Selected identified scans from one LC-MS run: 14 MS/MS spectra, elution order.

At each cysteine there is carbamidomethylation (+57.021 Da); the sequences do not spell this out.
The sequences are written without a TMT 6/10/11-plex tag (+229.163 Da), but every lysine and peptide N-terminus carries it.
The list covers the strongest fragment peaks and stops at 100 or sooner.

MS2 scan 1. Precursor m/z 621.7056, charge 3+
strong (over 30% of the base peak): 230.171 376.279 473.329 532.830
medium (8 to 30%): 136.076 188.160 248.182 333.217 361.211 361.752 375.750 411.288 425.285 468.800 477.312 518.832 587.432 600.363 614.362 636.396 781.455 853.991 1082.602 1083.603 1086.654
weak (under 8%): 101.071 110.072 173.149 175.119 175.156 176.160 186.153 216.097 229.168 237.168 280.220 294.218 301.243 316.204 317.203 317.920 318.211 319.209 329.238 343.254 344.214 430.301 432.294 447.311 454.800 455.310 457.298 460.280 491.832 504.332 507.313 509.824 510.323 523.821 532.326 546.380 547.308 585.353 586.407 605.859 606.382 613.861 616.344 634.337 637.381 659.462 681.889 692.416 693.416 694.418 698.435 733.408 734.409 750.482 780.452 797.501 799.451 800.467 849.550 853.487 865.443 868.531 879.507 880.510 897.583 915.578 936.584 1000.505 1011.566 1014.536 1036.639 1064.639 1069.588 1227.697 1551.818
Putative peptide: KYVSQYYPK 0.99
What each peak is:
101.07	Q immonium
136.08	Y immonium
230.17	cleaved tag
237.17	y2^2
294.22	b1^2
375.75	b2^2
376.28	y1
425.29	b3^2
460.28	b4-NH3^2
468.80	b4^2
473.33	y2
523.82	b5-H2O^2
532.83	b5^2
587.43	b1
605.86	b6-NH3^2
614.36	b6^2
636.40	y3
750.48	b2
799.45	y4
849.55	b3
936.58	b4
1014.54	y6
1064.64	b5
1227.70	b6
Likely also present: MVSSVMK, 2+, precursor 620.36. Ions: y2 507.31, b3 547.31, y3 606.38, y4 693.42, b5 733.41, y5 780.45

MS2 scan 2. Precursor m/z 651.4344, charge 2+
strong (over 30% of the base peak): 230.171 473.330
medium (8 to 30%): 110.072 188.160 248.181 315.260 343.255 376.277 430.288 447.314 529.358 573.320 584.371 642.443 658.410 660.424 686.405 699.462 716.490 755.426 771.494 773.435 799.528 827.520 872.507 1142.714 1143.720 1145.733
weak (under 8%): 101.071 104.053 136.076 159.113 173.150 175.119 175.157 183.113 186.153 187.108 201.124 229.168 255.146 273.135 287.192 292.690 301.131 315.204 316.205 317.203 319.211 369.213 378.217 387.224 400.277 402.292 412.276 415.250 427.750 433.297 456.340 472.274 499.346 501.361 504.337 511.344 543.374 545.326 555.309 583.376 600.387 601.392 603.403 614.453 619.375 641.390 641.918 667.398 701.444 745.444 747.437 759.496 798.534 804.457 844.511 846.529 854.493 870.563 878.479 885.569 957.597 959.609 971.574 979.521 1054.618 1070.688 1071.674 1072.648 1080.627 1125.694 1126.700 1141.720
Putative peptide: IISVGVQK 0.99
What each peak is:
101.07	Q immonium
230.17	cleaved tag
315.26	a1
343.26	b1
376.28	y1
415.25	y6-NH3^2
456.34	b2
504.34	y2
543.37	b3
603.40	y3
642.44	b4
660.42	y4
699.46	b5
759.50	y5
798.53	b6
846.53	y6
959.61	y7

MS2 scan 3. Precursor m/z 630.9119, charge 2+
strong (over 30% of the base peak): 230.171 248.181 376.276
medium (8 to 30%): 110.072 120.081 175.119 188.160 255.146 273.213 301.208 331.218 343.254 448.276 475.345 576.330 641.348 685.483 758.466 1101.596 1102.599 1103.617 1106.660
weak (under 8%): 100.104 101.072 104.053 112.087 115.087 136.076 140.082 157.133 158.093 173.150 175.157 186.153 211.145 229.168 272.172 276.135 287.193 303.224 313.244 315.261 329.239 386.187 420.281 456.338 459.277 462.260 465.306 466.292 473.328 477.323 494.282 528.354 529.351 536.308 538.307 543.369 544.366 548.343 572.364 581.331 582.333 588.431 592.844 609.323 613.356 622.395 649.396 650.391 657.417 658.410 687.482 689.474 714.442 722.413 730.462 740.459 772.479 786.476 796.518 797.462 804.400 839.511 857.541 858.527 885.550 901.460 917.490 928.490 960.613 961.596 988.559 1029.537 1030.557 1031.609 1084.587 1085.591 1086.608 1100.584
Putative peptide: AFQPLVK 0.99
What each peak is:
101.07	Q immonium
120.08	F immonium
230.17	cleaved tag
273.21	a1
301.21	b1
376.28	y1
420.28	a2
448.28	b2
475.35	y2
548.34	a3
576.33	b3
588.43	y3
622.40	prec-NH3^2
685.48	y4
786.48	b5
796.52	y5-NH3
885.55	b6
960.61	y6

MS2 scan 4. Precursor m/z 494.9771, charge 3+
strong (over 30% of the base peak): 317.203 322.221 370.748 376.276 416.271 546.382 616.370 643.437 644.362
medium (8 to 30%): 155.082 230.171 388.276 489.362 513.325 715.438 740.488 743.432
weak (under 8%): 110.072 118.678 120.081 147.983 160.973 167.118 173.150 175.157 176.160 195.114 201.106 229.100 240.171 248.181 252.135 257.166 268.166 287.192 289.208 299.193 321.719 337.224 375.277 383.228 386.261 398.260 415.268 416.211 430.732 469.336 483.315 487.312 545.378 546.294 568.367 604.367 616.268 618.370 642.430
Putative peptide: SVPMVPPGIK 0.99
What each peak is:
155.08	int. PG
167.12	int. PP-CO
195.11	int. PP
201.11	int. PM-CO
229.10	int. PM
230.17	cleaved tag
252.14	int. PPG
268.17	int. PGI
289.21	a1
317.20	b1
322.22	y4^2
370.75	y5^2
376.28	y1
388.28	a2
398.26	b2-H2O
416.27	b2
489.36	y2
513.33	b3
546.38	y3
616.37	a4
643.44	y4
644.36	b4
715.44	a5
740.49	y5
743.43	b5

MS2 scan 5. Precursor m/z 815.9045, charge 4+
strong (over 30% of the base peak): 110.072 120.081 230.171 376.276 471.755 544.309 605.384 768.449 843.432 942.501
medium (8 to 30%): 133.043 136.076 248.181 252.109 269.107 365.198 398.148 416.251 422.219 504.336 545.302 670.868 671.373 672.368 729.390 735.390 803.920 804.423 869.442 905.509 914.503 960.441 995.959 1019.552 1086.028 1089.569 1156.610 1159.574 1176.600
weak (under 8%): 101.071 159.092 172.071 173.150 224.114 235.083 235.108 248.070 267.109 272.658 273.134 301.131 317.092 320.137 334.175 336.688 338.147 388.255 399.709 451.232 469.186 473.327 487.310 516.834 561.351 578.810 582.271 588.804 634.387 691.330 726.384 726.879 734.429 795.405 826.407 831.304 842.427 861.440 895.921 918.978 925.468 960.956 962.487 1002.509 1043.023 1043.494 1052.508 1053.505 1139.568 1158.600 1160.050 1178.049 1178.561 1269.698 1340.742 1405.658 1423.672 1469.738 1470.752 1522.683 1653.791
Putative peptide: WQQGNVFSCSVMHEALHNHYTQK as its M+1 isotope 0.90
What each peak is:
101.07	Q immonium
110.07	H immonium
120.08	F immonium
133.04	C(cam) immonium
136.08	Y immonium
159.09	W immonium
172.07	int. GN
224.11	int. HN-CO
230.17	cleaved tag
235.11	int. FS
248.07	int. SC
252.11	int. HN
267.11	int. HE
269.11	int. MH
273.13	int. HY-CO
301.13	int. HY
320.14	int. HEA-H2O
334.18	int. VFS
338.15	int. HEA
376.28	y1
388.26	a1
398.15	int. MHE
416.25	b1
451.23	int. HEAL
469.19	int. MHEA
487.31	y2-NH3
504.34	y2
544.31	b2
578.81	y7^2
605.38	y3
670.87	y9^2
671.37	y9^2 13C
672.37	b3
726.38	y10-H2O^2
726.88	y10-NH3^2
729.39	b4
735.39	y10^2
768.45	y4
795.41	y11-NH3^2
803.92	y11^2
804.42	y11^2 13C
826.41	b5-NH3
843.43	b5
869.44	y12^2
895.92	b13^2
905.51	y5
914.50	a6
918.98	y13^2
925.47	b6-NH3
942.50	b6
960.44	b14^2
962.49	y14^2
995.96	b15^2
1019.55	y6
1043.49	b16-H2O^2
1052.51	b16^2
1086.03	y16^2
1089.57	b7
1139.57	y7-NH3
1156.61	y7
1158.60	b8-H2O
1176.60	b8
1178.05	b18^2
1269.70	y8
1340.74	y9
1405.66	b10-H2O
1423.67	b10
1653.79	b12

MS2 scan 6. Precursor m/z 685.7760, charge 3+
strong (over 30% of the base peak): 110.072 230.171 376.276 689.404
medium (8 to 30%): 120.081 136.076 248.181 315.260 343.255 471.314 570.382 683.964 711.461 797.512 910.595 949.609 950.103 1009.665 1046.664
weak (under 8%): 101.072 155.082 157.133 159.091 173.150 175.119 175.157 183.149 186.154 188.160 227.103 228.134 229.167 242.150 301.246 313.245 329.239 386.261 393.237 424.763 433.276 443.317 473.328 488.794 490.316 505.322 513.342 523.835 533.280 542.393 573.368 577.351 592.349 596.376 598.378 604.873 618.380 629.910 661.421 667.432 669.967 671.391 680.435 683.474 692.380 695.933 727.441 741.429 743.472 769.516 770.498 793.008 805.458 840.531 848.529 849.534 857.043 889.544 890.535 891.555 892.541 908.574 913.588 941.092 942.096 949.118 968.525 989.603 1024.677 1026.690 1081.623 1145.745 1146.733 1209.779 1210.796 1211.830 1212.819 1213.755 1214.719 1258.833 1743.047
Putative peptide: LQVNLLVKPSEK 0.99
What each peak is:
101.07	Q immonium
230.17	cleaved tag
315.26	a1
343.26	b1
376.28	y1
443.32	a2
471.31	b2
505.32	y2
523.84	y5^2
542.39	a3
570.38	b3
573.37	y6^2
592.35	y3
629.91	y7^2
671.39	y4-H2O
683.96	b8^2
689.40	y4
743.47	y9^2
769.52	a5
793.01	y10^2
797.51	b5
840.53	b11^2
848.53	y11-NH3^2
857.04	y11^2
910.60	b6
1009.67	b7
1046.66	y5
1145.75	y6
1258.83	y7

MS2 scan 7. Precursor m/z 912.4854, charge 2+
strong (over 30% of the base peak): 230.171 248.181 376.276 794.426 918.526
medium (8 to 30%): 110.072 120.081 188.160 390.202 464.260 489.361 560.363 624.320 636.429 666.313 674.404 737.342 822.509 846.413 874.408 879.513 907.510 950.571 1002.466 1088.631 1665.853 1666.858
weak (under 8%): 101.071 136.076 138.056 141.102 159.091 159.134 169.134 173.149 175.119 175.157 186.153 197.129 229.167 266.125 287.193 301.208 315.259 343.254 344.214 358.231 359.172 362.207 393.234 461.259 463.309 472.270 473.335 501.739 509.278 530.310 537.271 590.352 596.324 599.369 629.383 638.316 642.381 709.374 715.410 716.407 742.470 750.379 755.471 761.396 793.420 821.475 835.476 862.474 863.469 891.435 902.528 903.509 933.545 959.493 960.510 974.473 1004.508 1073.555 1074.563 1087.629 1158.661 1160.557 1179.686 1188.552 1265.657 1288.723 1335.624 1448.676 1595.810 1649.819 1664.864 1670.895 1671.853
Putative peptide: CFEAHQWFLK 0.99
What each peak is:
101.07	Q immonium
110.07	H immonium
120.08	F immonium
159.09	W immonium
230.17	cleaved tag
362.21	a1
376.28	y1
390.20	b1
489.36	y2
501.74	b6^2
509.28	a2
537.27	b2
636.43	y3
638.32	a3
666.31	b3
709.37	y9-NH3^2
737.34	b4
822.51	y4
846.41	a5
874.41	b5
933.55	y5-NH3
950.57	y5
974.47	a6
1002.47	b6
1087.63	y6
1088.63	y6 13C
1158.66	y7
1160.56	a7
1188.55	b7
1335.62	b8

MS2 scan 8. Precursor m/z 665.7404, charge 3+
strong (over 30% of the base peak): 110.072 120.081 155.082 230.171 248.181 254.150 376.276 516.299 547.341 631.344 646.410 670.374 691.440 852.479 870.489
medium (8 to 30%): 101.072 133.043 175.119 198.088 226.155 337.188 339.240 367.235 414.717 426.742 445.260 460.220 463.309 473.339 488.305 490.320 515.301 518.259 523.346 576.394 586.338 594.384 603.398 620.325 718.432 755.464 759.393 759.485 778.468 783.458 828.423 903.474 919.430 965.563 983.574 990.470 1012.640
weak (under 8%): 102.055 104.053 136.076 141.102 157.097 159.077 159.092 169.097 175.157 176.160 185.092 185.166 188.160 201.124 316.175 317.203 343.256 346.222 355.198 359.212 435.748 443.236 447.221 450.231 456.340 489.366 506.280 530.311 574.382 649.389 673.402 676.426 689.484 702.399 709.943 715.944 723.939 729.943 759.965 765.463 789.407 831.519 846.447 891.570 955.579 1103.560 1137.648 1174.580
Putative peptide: SQAPGISLPGVLVGNK 0.99
What each peak is:
101.07	Q immonium
230.17	cleaved tag
254.15	int. PGV
317.20	b1
355.20	int. PGIS
367.24	int. LPGV
376.28	y1
445.26	b2
488.31	a3
490.32	y2
516.30	b3
530.31	y3-NH3
547.34	y3
646.41	y4
670.37	b5
755.46	a6
783.46	b6
852.48	b7-H2O
870.49	b7
955.58	a8
965.56	b8-H2O
983.57	b8
1012.64	y8
1137.65	b10
Likely also present: GCALQCAILSPAFK, 3+, precursor 665.37. Ions: b2 447.22, b3 518.26, y2 523.35, y3 594.38, b4 631.34, y4 691.44, y5 778.47, b6 919.43, b7 990.47, b8 1103.56

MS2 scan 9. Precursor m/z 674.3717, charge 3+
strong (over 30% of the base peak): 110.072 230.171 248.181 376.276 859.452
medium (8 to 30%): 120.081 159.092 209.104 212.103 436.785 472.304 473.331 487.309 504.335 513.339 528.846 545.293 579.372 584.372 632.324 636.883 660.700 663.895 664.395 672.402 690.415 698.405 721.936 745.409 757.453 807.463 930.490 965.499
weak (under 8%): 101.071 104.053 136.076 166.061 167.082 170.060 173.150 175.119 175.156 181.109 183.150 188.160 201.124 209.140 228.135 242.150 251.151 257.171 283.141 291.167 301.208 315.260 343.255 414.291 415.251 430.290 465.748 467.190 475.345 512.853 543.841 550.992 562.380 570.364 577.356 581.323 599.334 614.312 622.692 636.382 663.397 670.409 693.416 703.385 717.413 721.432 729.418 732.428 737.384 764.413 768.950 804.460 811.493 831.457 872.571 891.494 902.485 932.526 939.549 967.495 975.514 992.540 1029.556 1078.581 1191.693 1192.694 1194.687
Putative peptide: WESLNAVTSNWQK 0.90
What each peak is:
101.07	Q immonium
159.09	W immonium
230.17	cleaved tag
376.28	y1
487.31	y2-NH3
504.34	y2
545.29	b2
614.31	b3-H2O
632.32	b3
672.40	y3-H2O
690.42	y3
717.41	a4
745.41	b4
804.46	y4
831.46	a5
859.45	b5
891.49	y5
930.49	b6
975.51	y6-NH3
992.54	y6
1029.56	b7

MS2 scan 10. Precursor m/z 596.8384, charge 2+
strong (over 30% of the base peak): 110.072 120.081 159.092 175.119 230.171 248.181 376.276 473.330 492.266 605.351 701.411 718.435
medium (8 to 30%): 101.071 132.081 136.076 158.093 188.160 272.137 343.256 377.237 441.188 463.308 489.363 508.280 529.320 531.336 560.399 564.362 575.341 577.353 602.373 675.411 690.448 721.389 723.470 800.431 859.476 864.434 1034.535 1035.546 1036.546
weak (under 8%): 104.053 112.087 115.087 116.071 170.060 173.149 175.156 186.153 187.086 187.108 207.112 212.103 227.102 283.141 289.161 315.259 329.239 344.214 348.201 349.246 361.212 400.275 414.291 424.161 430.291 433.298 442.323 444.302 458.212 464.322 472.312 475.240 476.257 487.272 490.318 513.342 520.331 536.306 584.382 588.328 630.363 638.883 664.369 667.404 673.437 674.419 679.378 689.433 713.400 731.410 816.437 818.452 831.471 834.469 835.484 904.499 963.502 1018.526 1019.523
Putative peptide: FDLIWNR 0.99
What each peak is:
112.09	R-NH3 immonium
120.08	F immonium
158.09	y1-NH3
159.09	W immonium
175.12	y1
230.17	cleaved tag
272.14	y2-NH3
289.16	y2
349.25	a1
377.24	b1
458.21	y3-NH3
475.24	y3
492.27	b2
577.35	a3
588.33	y4
605.35	b3
701.41	y5
718.44	b4
816.44	y6
Likely also present: TVTAM[Oxidation]DVVYALK, 3+, precursor 595.68. Ions: y1 376.28, y2 489.36, b3 531.34, y3 560.40, b4 602.37, b6 864.43, b7 963.50

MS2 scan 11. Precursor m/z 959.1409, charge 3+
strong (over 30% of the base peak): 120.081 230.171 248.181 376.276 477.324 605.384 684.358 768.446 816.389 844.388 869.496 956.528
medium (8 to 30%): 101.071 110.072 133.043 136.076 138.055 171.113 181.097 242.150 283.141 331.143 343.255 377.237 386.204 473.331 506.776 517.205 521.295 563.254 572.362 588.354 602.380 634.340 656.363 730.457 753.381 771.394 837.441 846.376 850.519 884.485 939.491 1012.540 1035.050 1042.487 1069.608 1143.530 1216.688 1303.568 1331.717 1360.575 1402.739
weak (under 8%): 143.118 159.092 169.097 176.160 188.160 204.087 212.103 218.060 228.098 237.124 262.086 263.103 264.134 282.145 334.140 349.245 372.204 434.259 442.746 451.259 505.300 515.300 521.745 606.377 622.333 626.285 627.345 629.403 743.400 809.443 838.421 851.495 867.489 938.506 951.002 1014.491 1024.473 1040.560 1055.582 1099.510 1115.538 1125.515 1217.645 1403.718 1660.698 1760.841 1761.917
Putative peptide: FGSYCPTTCGIADFLSTYQTK 0.99
What each peak is:
101.07	Q immonium
120.08	F immonium
133.04	C(cam) immonium
136.08	Y immonium
143.12	int. GI-CO
171.11	int. GI
218.06	int. CG
230.17	cleaved tag
242.15	int. GIA
262.09	int. TC
263.10	int. DF
331.14	int. CGI
334.14	int. ADF
349.25	a1
376.28	y1
377.24	b1
434.26	b2
477.32	y2
517.21	int. PTTCG
521.30	b3
588.35	y3-NH3
605.38	y3
656.36	a4
684.36	b4
768.45	y4
816.39	a5
844.39	b5
851.50	y5-H2O
869.50	y5
938.51	y6-H2O
939.49	y6-NH3
956.53	y6
1014.49	a7
1024.47	b7-H2O
1042.49	b7
1069.61	y7
1115.54	a8
1125.52	b8-H2O
1143.53	b8
1216.69	y8
1303.57	b9
1331.72	y9
1360.58	b10
1402.74	y10

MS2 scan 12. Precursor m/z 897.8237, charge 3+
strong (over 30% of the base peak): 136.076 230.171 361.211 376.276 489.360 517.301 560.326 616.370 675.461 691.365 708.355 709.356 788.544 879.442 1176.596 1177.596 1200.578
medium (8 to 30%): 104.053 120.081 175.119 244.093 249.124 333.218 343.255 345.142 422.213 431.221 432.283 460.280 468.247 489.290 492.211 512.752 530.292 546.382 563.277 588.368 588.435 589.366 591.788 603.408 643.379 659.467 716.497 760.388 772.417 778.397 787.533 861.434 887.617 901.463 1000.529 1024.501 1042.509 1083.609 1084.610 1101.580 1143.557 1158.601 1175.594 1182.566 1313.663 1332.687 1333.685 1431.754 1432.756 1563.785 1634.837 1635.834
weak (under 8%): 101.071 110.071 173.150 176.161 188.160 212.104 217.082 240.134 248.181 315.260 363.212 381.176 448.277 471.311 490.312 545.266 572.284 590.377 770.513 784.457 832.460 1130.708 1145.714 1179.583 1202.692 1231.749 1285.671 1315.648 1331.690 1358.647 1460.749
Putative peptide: STAAMSTYTGIFTDQVLSVLK 0.90
What each peak is:
101.07	Q immonium
104.05	M immonium
120.08	F immonium
136.08	Y immonium
217.08	int. TD
230.17	cleaved tag
244.09	int. DQ
249.12	int. FT
345.14	int. TDQ
376.28	y1
489.29	b3
489.36	y2
492.21	int. FTDQ
560.33	b4
588.44	y3
675.46	y4
691.37	b5
760.39	b6-H2O
778.40	b6
788.54	y5
861.43	b7-H2O
879.44	b7
887.62	y6
1024.50	b8-H2O
1042.51	b8
1130.71	y8
1143.56	b9
1182.57	b10-H2O
1200.58	b10
1231.75	y9
1285.67	a11
1313.66	b11

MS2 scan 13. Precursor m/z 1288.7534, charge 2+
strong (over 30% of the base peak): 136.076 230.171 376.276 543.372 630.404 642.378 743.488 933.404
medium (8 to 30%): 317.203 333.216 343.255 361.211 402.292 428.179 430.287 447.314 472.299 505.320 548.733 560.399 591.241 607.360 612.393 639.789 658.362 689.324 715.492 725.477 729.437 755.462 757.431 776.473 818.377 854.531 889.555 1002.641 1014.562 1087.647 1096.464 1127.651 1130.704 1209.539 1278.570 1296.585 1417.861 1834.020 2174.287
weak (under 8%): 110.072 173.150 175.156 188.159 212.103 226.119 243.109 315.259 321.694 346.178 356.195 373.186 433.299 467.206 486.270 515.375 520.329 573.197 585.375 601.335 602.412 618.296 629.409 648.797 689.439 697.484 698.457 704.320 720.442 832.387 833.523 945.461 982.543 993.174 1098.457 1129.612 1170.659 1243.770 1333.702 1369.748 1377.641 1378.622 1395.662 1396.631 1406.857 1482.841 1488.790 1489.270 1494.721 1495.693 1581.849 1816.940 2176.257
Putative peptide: SLLSIPNTDYIQLLSEIAK 0.99
What each peak is:
136.08	Y immonium
230.17	cleaved tag
317.20	b1
376.28	y1
402.29	a2
428.18	int. PNTD
430.29	b2
447.31	y2
515.38	a3
543.37	b3
560.40	y3
591.24	int. PNTDY
602.41	a4
612.39	b4-H2O
630.40	b4
689.44	y4
715.49	a5
725.48	b5-H2O
743.49	b5
776.47	y5
889.56	y6
1002.64	y7
1130.70	y8
1170.66	b9
1406.86	y10
1834.02	y14

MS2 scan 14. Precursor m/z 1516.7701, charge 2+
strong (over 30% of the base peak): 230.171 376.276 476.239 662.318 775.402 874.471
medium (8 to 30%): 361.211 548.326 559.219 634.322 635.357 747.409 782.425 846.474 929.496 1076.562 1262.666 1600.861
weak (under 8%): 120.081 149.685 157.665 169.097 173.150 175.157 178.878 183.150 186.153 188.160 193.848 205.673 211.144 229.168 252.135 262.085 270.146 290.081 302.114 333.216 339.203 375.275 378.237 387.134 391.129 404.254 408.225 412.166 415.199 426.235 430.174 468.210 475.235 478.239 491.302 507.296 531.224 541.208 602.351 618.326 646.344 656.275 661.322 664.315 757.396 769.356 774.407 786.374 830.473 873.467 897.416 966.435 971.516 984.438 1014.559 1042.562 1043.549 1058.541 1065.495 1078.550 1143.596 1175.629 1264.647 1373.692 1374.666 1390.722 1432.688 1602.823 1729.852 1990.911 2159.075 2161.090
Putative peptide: MDWLVPATCEPIQSVFFFSGDK 0.99
What each peak is:
120.08	F immonium
169.10	int. PA
183.15	int. PI-CO
211.14	int. PI
230.17	cleaved tag
252.14	int. PAT-H2O
262.09	int. TC
270.15	int. PAT
290.08	int. CE
302.11	int. DW
333.22	a1
339.20	int. PIQ
361.21	b1
376.28	y1
387.13	int. CEP
391.13	int. TCE
415.20	int. DWL
426.24	int. PIQS
430.17	int. PATC
476.24	b2
491.30	y2
548.33	y3
559.22	int. PATCE
618.33	y4-NH3
634.32	a3
635.36	y4
656.28	int. PATCEP
662.32	b3
747.41	a4
757.40	b4-H2O
775.40	b4
782.43	y5
846.47	a5
874.47	b5
929.50	y6
971.52	b6
1042.56	b7
1076.56	y7
1175.63	y8
1262.67	y9
1373.69	y10-NH3
1390.72	y10
1432.69	b10
1600.86	y12
2159.08	y17

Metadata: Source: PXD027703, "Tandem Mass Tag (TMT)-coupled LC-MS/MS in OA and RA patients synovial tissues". The sample was prepared from Homo sapiens. Synovial tissue lysed in SDT buffer (SDS, Tris, DTT), trypsin digestion, TMT labelling, high pH reversed-phase fractionation into fractions, LC-MS/MS on Q Exactive. Sample conditions: run type: fraction series; material: synovial tissue; mixed groups: rheumatoid arthritis pools and osteoarthritis pools; extract: high pH reversed-phase peptide fraction. Cleaved with trypsin. Fragment spectra were generated by HCD and measured on Q Exactive.